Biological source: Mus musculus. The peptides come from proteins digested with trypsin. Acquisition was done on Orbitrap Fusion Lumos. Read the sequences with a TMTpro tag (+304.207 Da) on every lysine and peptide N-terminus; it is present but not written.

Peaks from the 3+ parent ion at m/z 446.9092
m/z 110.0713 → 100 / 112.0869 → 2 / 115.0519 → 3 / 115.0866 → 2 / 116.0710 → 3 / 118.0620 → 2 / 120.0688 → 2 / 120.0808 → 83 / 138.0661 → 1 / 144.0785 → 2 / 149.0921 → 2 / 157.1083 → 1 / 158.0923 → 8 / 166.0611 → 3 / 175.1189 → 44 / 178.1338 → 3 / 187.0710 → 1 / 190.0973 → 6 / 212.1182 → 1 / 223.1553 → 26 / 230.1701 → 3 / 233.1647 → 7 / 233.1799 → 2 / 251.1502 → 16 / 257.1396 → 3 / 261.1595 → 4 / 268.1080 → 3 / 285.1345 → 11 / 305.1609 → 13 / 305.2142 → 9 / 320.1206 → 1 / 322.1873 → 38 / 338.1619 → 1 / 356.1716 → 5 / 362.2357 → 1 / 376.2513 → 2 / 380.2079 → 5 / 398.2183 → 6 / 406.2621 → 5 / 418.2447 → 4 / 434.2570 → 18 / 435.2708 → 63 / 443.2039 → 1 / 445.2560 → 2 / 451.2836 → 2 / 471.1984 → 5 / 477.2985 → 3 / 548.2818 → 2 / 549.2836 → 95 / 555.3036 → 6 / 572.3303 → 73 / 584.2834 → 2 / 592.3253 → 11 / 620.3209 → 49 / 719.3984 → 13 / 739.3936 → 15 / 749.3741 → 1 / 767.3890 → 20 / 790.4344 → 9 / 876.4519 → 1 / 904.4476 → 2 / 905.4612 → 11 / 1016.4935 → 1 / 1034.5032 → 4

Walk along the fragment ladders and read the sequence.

Charge 3+ and m/z 446.9092 put the neutral mass of the precursor at 1337.706 Da.

y series (read from the C-terminus; start 19.018, water plus a proton):
y1 175.1189: +156.1011 = R
y2 322.1873: +147.0684 = F
y3 435.2708: +113.0835 = L/I
y4 572.3303: +137.0595 = H
y5 719.3984: +147.0681 = F
y6 790.4344: +71.0360 = A
y7 905.4612: +115.0268 = D
From the last y ion to the intact peptide (MH+): 433.25 = E with the terminal +304.21

b series, N-terminal residue first, counted from a proton (1.007):
b1 434.2570: +433.2497 = E with the terminal +304.21
b2 549.2836: +115.0266 = D
b3 620.3209: +71.0373 = A
b4 767.3890: +147.0681 = F
b5 904.4476: +137.0586 = H
The gap from the last b ion to the whole peptide (MH+, less water) is 416.25, which corresponds to an unread stretch

The peptide that matches is EDAFHIFR, with a calculated mass of 1337.705 Da. The steps do not tell L from I, so the letters chosen there are not shown by the ladders.

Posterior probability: 99%
Identified fragments: 110.0713 -> immonium H, 112.0869 -> immonium R-NH3, 120.0808 -> immonium F, 157.1083 -> y1-H2O+, 158.0923 -> y1-NH3+, 175.1189 -> y1+, 187.0710 -> int(DA), 223.1553 -> int(HI-CO), 233.1647 -> int(IF-CO), 251.1502 -> int(HI), 257.1396 -> int(FH-CO), 261.1595 -> int(IF), 285.1345 -> int(FH), 305.1609 -> y2-NH3+, 305.2142 -> whole tag, 322.1873 -> y2+, 356.1716 -> int(AFH), 398.2183 -> int(FHI), 406.2621 -> a1+, 418.2447 -> y3-NH3+, 434.2570 -> b1+, 435.2708 -> y3+, 471.1984 -> int(DAFH), 549.2836 -> b2+, 555.3036 -> y4-NH3+, 572.3303 -> y4+, 592.3253 -> a3+, 620.3209 -> b3+, 719.3984 -> y5+, 739.3936 -> a4+, 749.3741 -> b4-H2O+, 767.3890 -> b4+, 790.4344 -> y6+, 876.4519 -> a5+, 904.4476 -> b5+, 905.4612 -> y7+